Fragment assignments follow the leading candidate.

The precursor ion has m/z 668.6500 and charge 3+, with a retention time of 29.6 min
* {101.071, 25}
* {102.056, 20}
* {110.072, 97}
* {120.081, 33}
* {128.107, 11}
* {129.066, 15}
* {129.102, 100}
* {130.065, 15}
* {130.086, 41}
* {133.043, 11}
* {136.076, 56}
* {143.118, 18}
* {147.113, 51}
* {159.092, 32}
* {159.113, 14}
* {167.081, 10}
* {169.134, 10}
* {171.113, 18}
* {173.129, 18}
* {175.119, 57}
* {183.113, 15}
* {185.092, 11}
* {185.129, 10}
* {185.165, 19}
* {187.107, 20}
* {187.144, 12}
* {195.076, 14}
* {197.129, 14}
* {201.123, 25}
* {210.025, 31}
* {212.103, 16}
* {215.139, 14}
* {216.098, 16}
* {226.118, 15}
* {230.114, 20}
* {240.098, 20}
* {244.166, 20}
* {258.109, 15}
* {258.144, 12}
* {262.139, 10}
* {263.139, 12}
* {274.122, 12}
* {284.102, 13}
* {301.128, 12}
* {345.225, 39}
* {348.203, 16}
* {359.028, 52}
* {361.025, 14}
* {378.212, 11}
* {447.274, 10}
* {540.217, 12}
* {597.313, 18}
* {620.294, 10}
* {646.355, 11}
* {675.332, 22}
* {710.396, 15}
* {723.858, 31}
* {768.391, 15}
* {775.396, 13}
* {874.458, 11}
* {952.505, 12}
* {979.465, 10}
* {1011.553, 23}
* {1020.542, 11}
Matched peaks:
Imm-H	110.072
y1	175.119
y3	345.225
Imm-W	159.092
y13^2+	723.858
a1	101.071
y12^2+	675.332
b2-18	240.098
Imm-E	102.056
a2	230.114
y5	597.313
y6	710.396
b2	258.109
b4-18	540.217
y8	952.505
Likeliest peptide: QEWNPPANDNQLHDGLR, probability 99%
Chemical formula: C85H126N28O29; Monoisotopic mass: 2002.9246 Da; Backbone bonds with an ion: 8 of 16; Taxon: Homo sapiens; Observed mass: 2002.928 Da

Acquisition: The sample was prepared from Homo sapiens. The sample: material: ejaculated spermatozoa. The digestion used trypsin. Dissociation method: HCD.